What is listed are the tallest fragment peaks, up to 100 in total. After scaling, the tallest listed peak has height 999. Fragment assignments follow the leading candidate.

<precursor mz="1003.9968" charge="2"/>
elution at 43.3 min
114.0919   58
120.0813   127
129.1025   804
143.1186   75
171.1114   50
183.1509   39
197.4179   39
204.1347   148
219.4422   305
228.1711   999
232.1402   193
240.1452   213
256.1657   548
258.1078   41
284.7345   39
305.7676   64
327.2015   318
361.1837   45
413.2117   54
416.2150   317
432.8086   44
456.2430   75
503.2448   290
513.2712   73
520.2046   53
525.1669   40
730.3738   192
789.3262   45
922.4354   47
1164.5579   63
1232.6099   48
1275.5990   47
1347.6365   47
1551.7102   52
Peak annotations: y2 = 204.1347, y4 = 416.2150, y5 = 503.2448, y7 = 730.3738, y12 = 1232.6099, y13 = 1347.6365, b2 = 256.1657, b3 = 327.2015, b4 = 456.2430, b5 = 513.2712, b8 = 922.4354, a1 = 129.1025, a2 = 228.1711, int VA-CO = 143.1186, int VA = 171.1114, int AEG = 258.1078, Imm-F = 120.0813
Proposed peptide: [+57.0215]-VVAEGFDFANGINISPDGK
ID confidence: medium, 70%
Observed mass: 2005.979 Da

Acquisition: Species: Homo sapiens. Sample details: material: HDL from plasma; clinical group: healthy control (potential kidney donor). Digestion protease: trypsin. Measurements were performed with Q Exactive as the instrument.